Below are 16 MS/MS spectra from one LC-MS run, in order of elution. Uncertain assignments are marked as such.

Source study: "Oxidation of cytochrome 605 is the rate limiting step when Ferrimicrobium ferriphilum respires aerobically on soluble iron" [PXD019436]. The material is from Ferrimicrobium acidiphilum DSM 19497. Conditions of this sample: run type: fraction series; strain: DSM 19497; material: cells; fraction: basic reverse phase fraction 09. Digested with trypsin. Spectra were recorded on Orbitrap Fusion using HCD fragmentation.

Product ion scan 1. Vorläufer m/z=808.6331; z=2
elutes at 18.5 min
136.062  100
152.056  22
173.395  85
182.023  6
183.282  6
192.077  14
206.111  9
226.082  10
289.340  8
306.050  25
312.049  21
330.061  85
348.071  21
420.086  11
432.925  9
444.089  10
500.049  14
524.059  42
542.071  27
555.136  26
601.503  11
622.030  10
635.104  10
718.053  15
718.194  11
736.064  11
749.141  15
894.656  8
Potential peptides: not identified
Precursor neutral mass: 1615.252 Da

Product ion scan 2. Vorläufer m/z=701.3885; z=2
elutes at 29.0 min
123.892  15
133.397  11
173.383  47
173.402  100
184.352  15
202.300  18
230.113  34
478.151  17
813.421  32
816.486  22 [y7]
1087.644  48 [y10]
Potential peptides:
1. DAQSALDLATLRK: about even
Precursor neutral mass: 1400.762 Da

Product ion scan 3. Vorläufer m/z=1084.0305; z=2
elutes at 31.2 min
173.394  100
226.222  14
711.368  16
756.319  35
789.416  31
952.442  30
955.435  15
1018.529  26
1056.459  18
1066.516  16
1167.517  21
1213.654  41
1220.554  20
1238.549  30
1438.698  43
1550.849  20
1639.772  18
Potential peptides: no peptide assigned
Precursor neutral mass: 2166.046 Da

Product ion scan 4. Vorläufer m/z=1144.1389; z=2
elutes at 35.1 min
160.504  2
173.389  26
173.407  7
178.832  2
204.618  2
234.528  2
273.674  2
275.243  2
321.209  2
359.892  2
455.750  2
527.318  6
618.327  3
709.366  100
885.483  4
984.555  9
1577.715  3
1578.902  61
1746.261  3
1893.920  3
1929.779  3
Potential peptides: not identified
Precursor neutral mass: 2286.263 Da

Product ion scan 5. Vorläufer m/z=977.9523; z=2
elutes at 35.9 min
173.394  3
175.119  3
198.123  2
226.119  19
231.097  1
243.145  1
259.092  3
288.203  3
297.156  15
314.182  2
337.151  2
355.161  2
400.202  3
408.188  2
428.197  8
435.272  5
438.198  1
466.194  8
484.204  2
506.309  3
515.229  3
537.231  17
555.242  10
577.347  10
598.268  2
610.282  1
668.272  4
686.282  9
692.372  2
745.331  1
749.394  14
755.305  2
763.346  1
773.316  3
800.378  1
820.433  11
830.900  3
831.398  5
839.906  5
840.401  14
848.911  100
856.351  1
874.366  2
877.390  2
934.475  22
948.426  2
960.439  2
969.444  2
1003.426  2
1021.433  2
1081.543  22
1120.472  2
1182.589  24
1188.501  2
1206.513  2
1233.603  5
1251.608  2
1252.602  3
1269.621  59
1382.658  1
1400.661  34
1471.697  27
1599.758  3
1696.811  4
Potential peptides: no reliable match
Precursor neutral mass: 1953.890 Da

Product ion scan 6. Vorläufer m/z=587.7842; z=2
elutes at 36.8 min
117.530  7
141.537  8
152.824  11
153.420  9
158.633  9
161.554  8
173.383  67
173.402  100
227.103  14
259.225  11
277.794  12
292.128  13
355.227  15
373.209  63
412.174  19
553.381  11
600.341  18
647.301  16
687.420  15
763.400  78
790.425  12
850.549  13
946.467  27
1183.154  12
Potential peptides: no peptide assigned
Precursor neutral mass: 1173.554 Da

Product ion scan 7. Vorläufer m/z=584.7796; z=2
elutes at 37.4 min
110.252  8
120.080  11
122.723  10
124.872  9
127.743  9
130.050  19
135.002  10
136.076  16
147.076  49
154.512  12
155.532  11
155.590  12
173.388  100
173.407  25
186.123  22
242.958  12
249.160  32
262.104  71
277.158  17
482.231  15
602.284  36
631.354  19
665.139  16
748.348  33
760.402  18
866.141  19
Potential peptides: unidentified
Precursor neutral mass: 1167.545 Da

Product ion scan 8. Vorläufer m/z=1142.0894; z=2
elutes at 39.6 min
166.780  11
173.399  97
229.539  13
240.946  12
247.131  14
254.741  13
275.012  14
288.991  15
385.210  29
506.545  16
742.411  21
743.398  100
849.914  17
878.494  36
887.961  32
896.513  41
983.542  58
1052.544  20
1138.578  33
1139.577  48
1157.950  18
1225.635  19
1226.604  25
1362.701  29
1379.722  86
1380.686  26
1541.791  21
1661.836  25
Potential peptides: unassigned
Precursor neutral mass: 2282.164 Da

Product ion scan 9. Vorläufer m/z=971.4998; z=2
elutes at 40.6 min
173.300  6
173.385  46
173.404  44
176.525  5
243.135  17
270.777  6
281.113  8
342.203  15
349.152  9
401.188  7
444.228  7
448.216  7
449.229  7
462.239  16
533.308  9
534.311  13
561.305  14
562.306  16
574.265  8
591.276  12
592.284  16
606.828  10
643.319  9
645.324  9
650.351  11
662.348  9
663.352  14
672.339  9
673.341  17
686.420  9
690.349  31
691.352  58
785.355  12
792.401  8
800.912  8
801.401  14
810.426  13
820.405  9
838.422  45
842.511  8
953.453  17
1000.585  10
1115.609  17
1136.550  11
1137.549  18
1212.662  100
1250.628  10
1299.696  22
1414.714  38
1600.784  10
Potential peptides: unidentified
Precursor neutral mass: 1940.985 Da

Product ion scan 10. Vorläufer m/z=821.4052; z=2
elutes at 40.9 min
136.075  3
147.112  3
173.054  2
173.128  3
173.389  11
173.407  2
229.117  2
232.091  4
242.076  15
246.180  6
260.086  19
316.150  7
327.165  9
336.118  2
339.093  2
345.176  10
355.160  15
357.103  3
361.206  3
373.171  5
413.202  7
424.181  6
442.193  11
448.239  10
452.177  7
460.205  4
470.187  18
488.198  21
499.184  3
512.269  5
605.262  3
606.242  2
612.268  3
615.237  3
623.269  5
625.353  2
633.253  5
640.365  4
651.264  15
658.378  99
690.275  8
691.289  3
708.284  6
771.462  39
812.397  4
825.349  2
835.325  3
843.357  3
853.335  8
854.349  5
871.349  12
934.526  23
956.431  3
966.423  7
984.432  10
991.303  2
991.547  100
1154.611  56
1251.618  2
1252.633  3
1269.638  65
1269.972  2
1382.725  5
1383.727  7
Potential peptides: no reliable match
Precursor neutral mass: 1640.796 Da

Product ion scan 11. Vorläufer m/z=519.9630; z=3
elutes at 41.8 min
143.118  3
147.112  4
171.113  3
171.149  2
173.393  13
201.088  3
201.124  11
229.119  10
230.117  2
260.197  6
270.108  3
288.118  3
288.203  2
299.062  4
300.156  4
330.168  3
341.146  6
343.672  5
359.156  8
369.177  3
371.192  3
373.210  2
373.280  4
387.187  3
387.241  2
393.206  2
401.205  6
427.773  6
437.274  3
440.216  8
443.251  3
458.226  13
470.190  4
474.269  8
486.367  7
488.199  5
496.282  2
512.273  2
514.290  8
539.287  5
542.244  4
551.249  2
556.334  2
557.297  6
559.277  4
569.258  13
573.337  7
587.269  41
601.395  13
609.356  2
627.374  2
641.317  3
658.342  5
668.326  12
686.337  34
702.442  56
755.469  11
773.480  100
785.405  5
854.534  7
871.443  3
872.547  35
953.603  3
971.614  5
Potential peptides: unassigned
Precursor neutral mass: 1556.867 Da

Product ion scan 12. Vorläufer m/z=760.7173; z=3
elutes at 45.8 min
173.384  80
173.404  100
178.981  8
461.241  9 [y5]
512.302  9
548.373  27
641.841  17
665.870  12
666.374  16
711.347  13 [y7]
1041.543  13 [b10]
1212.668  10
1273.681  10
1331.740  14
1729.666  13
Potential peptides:
1. DLSELGVEVVLSEQAYSAGTGR: about even
Precursor neutral mass: 2279.130 Da

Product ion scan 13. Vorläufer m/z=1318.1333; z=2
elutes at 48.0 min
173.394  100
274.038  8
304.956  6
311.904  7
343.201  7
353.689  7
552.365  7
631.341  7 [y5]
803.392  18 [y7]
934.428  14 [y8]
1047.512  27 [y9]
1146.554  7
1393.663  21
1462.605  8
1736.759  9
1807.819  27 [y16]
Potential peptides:
1. VTVEQASIADEVC[Carbamidomethyl]SVLMGDDVELR: highly likely
Theoretical neutral mass: 2634.2517 Da
Precursor neutral mass: 2634.252 Da

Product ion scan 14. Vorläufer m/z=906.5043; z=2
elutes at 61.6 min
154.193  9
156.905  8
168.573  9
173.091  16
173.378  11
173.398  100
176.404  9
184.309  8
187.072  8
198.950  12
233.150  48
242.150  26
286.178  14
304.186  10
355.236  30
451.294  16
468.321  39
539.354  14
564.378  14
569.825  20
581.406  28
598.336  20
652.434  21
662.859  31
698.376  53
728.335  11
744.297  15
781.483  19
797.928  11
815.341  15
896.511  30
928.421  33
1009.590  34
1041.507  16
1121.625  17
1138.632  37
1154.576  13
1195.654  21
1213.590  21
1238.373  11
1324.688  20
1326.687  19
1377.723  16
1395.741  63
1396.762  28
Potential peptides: no confident match
Precursor neutral mass: 1810.994 Da

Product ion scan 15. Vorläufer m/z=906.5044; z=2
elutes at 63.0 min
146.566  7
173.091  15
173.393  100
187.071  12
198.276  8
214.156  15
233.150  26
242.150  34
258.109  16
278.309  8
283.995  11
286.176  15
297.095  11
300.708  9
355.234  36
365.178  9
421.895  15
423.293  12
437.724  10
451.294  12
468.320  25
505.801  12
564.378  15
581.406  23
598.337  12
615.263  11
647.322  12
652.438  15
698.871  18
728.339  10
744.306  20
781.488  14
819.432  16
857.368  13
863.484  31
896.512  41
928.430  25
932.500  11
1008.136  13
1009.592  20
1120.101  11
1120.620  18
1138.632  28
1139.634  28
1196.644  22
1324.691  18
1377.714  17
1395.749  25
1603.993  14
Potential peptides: not identified
Precursor neutral mass: 1810.994 Da

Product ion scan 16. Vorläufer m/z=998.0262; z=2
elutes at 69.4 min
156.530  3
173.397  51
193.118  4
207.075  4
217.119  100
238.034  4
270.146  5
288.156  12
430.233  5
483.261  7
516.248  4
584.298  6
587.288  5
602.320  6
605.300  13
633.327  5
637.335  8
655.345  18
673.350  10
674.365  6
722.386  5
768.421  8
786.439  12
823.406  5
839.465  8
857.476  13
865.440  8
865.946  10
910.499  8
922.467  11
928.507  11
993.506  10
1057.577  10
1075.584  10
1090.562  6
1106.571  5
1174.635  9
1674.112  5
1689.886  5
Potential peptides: no reliable match
Precursor neutral mass: 1994.038 Da